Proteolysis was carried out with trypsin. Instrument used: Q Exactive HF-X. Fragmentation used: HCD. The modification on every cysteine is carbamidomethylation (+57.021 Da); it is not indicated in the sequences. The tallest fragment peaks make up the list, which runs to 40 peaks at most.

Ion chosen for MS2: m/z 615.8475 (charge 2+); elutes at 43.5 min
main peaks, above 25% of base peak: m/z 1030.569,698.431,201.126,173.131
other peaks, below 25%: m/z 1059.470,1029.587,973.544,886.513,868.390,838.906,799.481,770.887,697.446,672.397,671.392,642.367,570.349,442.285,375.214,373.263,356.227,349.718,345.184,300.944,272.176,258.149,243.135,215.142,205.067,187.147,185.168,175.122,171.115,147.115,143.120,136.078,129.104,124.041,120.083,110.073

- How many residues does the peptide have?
  Length: 12 residues.

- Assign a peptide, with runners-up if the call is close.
  SLGSSTPIN[+0.9840]VVR
Confidence: probable, 95%

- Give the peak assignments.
  143.120 internal LG-CO | 171.115 internal LG | 173.131 a2 | 175.122 y1 | 201.126 b2 | 258.149 b3 | 345.184 b4 | 349.718 y6 2+ | 373.263 y3 | 698.431 y6 | 799.481 y7 | 886.513 y8 | 973.544 y9 | 1030.569 y10

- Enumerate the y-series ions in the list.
  y1, y3, y6, y7, y8, y9 and y10.